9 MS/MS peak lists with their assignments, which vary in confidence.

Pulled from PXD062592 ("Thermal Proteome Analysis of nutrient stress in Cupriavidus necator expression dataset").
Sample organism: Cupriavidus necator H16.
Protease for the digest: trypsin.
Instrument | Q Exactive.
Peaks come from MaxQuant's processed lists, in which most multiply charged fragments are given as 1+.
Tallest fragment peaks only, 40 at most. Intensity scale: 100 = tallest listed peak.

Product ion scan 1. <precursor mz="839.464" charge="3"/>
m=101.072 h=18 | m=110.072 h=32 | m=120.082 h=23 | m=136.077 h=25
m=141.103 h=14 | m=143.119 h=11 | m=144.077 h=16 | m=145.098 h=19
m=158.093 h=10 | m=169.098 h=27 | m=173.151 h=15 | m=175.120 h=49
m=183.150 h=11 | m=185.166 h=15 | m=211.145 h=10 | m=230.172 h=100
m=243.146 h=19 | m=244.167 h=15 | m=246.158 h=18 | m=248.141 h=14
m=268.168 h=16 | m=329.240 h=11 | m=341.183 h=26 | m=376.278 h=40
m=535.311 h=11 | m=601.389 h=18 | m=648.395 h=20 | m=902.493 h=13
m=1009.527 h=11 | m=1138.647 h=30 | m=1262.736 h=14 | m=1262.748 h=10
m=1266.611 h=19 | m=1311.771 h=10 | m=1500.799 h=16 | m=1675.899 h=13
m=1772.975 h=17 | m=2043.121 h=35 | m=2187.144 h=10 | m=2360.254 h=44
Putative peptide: [TMT6plex]-VVAEDRYTSIHIEELSVVAR at M+1, likely
Assigned peaks:
230.172 → intact tag
175.120 → y1
110.072 → Imm-H
136.077 → Imm-Y
246.158 → y2
1772.975 → y15
1500.799 → b11
902.493 → y8
329.240 → b1
2187.144 → y19
158.093 → y1-NH3

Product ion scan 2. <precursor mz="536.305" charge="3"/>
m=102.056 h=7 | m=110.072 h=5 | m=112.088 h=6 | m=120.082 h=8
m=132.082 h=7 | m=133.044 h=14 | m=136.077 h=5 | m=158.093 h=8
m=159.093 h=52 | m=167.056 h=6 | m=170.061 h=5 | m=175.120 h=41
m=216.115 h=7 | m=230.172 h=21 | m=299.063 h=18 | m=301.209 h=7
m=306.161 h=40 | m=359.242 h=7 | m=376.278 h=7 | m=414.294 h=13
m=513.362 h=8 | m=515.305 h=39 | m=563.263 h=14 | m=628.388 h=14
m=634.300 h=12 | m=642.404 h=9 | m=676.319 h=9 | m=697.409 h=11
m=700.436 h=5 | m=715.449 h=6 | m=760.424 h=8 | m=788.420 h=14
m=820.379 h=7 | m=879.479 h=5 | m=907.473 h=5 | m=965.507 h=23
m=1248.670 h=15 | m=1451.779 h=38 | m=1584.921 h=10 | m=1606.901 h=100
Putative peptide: [TMT6plex]-ALVEGGEVIEALR and a sodium ion in place of a proton (+21.982 Da), position not fixed by the fragments, very likely
Assigned peaks:
1606.901 → prec
175.120 → y1
965.507 → y9
230.172 → intact tag
1248.670 → b10
414.294 → b2
642.404 → b4
513.362 → b3
158.093 → y1-NH3
359.242 → y3
102.056 → Imm-E
301.209 → b1
112.088 → Imm-R-NH3
879.479 → a7
907.473 → b7
700.436 → y6

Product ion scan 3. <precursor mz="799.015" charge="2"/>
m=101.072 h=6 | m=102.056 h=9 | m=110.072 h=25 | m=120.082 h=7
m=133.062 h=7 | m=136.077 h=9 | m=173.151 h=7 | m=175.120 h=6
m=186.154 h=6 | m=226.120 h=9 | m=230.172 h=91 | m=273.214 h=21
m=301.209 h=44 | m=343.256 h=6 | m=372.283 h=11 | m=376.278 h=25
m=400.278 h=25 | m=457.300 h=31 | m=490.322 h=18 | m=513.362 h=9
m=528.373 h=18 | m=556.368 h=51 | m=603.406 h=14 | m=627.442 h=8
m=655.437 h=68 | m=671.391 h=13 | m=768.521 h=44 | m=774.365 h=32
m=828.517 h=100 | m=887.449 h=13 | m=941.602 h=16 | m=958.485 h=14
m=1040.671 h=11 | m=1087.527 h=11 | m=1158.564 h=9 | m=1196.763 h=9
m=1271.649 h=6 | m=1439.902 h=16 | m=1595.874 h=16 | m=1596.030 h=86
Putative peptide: [TMT6plex]-AVGVVIPQLNK[TMT6plex] at M+1, near certain
Bonds covered: 9 of 10
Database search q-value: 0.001
Assigned peaks:
828.517 → y5
230.172 → intact tag
1596.030 → prec
655.437 → b5
556.368 → b4
301.209 → b1
768.521 → b6
457.300 → b3
376.278 → y1
400.278 → b2
273.214 → a1
528.373 → a4
490.322 → y2
941.602 → y6
603.406 → y3
1040.671 → y7
372.283 → a2
226.120 → internal PQ
1196.763 → y9
627.442 → a5
101.072 → Imm-Q

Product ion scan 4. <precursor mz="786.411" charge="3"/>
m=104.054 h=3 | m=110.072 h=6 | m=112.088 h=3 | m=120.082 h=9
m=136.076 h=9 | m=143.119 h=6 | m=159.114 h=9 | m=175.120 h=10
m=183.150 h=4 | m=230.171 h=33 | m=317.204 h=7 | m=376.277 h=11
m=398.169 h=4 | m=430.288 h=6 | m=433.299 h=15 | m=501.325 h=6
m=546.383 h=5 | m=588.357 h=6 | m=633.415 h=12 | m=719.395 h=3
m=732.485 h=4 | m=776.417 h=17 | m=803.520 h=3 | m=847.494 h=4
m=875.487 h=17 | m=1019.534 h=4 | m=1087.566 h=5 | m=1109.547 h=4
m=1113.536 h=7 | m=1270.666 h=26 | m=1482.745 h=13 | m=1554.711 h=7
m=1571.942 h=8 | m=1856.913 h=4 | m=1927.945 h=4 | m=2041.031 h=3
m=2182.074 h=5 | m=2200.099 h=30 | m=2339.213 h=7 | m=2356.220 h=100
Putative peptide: [TMT6plex]-SLASMGVPDGQMEAVSLGK[TMT6plex] plus a sodium ion in place of a proton (+21.982 Da), site not determined, very likely
Assigned peaks:
230.171 → intact tag
776.417 → b6
875.487 → b7
433.299 → y2
1482.745 → y12
633.415 → y4
376.277 → y1
317.204 → b1
1554.711 → b13
430.288 → b2
501.325 → b3
588.357 → b4
546.383 → y3
1109.547 → b9
1856.913 → y16
847.494 → a7
1927.945 → y17
732.485 → y5
803.520 → y6
2041.031 → y18
104.054 → Imm-M
719.395 → b5

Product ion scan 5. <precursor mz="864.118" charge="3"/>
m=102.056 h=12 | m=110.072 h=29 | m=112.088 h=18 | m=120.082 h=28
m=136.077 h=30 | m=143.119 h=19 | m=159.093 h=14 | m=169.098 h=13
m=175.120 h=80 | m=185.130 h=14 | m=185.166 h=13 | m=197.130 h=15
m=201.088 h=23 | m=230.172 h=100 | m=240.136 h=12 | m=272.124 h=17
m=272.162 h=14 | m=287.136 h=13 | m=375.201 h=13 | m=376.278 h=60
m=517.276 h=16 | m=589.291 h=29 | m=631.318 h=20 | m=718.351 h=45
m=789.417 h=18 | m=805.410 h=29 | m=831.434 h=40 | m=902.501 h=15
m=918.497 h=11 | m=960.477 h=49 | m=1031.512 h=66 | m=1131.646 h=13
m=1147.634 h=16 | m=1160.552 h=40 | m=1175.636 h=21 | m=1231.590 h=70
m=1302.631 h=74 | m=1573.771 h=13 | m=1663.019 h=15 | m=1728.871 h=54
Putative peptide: M[Oxidation]NK[TMT6plex]GELVSAIAAEAELSNAAAER, near certain
Bonds covered: 15 of 22
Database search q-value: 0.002
Assigned peaks:
230.172 → intact tag
175.120 → y1
1302.631 → y13
1231.590 → y12
1031.512 → y10
960.477 → y9
718.351 → y7
831.434 → y8
1160.552 → y11
805.410 → b5
201.088 → internal AE
1175.636 → b9
631.318 → y6
112.088 → Imm-R-NH3
272.124 → internal AAE
1147.634 → a9
517.276 → y5
185.130 → internal AI
272.162 → internal SAI
375.201 → y3
287.136 → y2-NH3
1573.771 → y16
102.056 → Imm-E
918.497 → b6

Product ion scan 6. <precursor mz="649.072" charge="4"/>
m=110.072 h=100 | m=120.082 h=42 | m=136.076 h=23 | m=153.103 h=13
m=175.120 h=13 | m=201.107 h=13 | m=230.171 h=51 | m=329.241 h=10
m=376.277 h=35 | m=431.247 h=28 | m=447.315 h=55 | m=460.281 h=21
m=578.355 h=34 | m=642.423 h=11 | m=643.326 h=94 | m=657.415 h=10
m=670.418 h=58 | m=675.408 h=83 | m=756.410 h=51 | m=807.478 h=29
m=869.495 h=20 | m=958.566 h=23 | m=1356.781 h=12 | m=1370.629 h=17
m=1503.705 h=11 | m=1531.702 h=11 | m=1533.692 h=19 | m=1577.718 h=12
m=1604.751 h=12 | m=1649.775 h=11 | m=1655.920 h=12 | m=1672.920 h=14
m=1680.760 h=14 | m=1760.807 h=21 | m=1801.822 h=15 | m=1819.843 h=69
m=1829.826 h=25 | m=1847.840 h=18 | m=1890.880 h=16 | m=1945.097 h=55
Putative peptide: [TMT6plex]-SNPDIIFYGGAETQSAPMAK[TMT6plex] plus a calcium ion in place of two protons (+37.947 Da), site not determined, very likely
Assigned peaks:
643.326 → b4
675.408 → y4
1819.843 → a15
447.315 → y2
756.410 → b5
230.171 → intact tag
120.082 → Imm-F
376.277 → y1
578.355 → y3
431.247 → b2
1829.826 → b15-H2O
136.076 → Imm-Y
1760.807 → b14
869.495 → b6
1847.840 → b15
1577.718 → y13
1503.705 → a12
1531.702 → b12

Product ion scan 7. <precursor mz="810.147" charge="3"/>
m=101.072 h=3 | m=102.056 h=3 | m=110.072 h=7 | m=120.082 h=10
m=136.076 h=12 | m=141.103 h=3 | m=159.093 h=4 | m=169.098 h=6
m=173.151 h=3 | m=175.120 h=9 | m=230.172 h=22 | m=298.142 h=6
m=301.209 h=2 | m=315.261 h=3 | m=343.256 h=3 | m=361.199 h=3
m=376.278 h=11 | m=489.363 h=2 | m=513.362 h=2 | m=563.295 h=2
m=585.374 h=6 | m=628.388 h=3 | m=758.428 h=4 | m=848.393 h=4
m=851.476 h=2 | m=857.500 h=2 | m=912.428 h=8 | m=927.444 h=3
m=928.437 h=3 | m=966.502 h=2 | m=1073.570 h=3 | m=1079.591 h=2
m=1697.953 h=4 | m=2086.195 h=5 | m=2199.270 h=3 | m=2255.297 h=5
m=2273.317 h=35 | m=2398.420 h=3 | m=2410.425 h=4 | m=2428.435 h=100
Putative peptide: [TMT6plex]-LSSLSPFELK[TMT6plex]DELIK[TMT6plex] + a sodium ion in place of a proton (+21.982 Da) (site open), toss-up
Assigned peaks:
2428.435 → prec
230.172 → intact tag
376.278 → y1
120.082 → Imm-F
2086.195 → y14
1697.953 → b11
102.056 → Imm-E
343.256 → b1
315.261 → a1
851.476 → y5-NH3
489.363 → y2

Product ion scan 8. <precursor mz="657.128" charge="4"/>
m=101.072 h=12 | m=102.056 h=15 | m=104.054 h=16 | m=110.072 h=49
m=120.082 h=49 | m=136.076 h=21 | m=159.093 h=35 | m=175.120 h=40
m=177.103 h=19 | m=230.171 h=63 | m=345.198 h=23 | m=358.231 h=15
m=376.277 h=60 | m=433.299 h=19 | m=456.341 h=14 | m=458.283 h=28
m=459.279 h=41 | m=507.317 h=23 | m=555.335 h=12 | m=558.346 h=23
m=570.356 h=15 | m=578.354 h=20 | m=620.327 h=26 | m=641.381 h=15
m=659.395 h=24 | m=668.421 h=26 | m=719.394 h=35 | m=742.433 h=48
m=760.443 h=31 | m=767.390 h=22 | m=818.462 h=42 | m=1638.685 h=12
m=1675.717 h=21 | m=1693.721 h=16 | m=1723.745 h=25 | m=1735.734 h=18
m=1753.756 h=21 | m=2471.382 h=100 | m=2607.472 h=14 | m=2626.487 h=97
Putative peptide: [TMT6plex]-DIPIVEQTVLEK[TMT6plex]PFC[Carbamidomethyl]K[TMT6plex] with a sodium ion in place of a proton (+21.982 Da); the site is not settled, toss-up
Assigned peaks:
230.171 → intact tag
376.277 → y1
120.082 → Imm-F
458.283 → b2
668.421 → b4
345.198 → b1
102.056 → Imm-E
101.072 → Imm-Q
555.335 → b3

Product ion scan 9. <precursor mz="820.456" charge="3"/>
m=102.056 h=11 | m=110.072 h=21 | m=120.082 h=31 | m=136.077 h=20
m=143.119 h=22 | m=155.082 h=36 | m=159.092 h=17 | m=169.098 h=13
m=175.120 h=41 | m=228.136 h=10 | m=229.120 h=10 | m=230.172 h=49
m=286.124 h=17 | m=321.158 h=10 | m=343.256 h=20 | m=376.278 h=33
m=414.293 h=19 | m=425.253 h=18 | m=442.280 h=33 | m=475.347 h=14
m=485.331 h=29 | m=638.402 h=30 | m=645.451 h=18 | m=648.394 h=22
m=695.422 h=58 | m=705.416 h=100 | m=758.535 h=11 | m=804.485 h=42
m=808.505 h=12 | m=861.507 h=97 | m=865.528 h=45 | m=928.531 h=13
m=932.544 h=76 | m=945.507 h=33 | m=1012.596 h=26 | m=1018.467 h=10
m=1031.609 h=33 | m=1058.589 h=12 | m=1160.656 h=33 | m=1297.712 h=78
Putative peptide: [TMT6plex]-LAAYGVGAVEPGMFGLGPVPAVR at M+2, near certain
Bonds covered: 17 of 22
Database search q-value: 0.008
Assigned peaks:
705.416 → b5
861.507 → b7
1297.712 → y13
932.544 → b8
695.422 → y7
230.172 → intact tag
865.528 → y9
804.485 → b6
175.120 → y1
155.082 → internal PG
442.280 → y4
1160.656 → b10
1031.609 → b9
120.082 → Imm-F
638.402 → y6
485.331 → b3
1012.596 → y10
648.394 → b4
136.077 → Imm-Y
343.256 → b1
414.293 → b2
425.253 → y4-NH3
286.124 → internal PGM
169.098 → internal PA
808.505 → y8
102.056 → Imm-E
229.120 → internal VE
228.136 → internal VGA